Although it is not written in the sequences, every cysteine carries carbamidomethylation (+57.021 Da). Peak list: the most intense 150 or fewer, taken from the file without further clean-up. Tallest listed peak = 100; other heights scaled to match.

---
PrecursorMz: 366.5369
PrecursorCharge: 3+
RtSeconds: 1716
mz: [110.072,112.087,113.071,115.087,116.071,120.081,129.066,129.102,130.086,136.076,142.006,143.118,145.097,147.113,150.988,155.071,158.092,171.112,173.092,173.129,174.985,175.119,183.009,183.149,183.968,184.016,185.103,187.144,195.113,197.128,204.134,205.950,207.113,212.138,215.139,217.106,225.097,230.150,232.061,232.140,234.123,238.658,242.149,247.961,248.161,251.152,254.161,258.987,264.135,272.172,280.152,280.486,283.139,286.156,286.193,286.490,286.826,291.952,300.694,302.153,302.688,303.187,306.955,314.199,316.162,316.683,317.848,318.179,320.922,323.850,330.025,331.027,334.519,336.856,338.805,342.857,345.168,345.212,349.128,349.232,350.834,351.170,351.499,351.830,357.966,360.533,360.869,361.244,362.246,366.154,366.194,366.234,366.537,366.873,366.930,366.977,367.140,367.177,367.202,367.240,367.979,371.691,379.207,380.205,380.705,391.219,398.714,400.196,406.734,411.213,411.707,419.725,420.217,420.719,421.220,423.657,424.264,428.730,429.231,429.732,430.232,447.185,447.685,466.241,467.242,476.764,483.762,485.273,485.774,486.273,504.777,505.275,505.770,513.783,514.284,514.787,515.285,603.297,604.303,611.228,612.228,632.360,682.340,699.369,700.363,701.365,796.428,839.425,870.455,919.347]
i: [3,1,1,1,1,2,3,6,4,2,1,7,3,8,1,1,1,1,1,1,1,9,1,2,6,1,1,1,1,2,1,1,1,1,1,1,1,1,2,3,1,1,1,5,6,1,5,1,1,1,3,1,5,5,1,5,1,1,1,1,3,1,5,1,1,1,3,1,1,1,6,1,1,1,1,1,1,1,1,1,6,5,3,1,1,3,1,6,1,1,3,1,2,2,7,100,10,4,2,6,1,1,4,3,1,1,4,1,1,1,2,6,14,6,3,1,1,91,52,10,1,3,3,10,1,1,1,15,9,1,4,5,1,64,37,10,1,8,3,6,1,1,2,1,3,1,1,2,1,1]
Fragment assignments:
110.072  immonium H
112.087  immonium R-NH3
120.081  immonium F
129.066  b2
143.118  int(GL-CO)
158.092  y1-NH3
171.112  int(GL)
175.119  y1
225.097  int(HS)
232.140  y2
242.149  b3
254.161  int(PR)
286.156  y7 3+
302.153  y5 2+
316.683  b6 2+
323.850  y8 3+
342.857  y9 3+
360.533  prec-H2O 3+
360.869  prec-H2O 3+ iso1
366.537  prec 3+
366.873  prec 3+ iso1
371.691  y6-NH3 2+
379.207  y3
380.205  y6 2+
380.705  y6 2+ iso1
391.219  int(PRH)
419.725  y7-H2O 2+
420.217  y7-NH3 2+
420.719  y7-NH3 2+ iso1
421.220  y7-NH3 2+ iso2
424.264  int(GLPR)
428.730  y7 2+
429.231  y7 2+ iso1
429.732  y7 2+ iso2
430.232  y7 2+ iso3
466.241  y4
467.242  y4 iso1
476.764  y8-NH3 2+
485.273  y8 2+
485.774  y8 2+ iso1
486.273  y8 2+ iso2
504.777  y9-H2O 2+
505.275  y9-NH3 2+
513.783  y9 2+
514.284  y9 2+ iso1
514.787  y9 2+ iso2
515.285  y9 2+ iso3
603.297  y5
604.303  y5 iso1
632.360  b6
682.340  int(PRHSFG)
839.425  y7-NH3
Proposed peptide: AGLPRHSFGR
Estimated confidence: confident, 99%
Formula: C48H76N18O12 | Theoretical neutral mass: 1096.5890 Da | Mass error: -0.1 ppm | Backbone bonds with an ion: 9 of 9 | From protein: Gamma-aminobutyric acid receptor subunit beta-2 (GABRB2, P47870) | Species: Homo sapiens | Measured neutral mass: 1096.589 Da

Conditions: Species sampled: Homo sapiens. For digestion, trypsin was used. Dissociation method: HCD.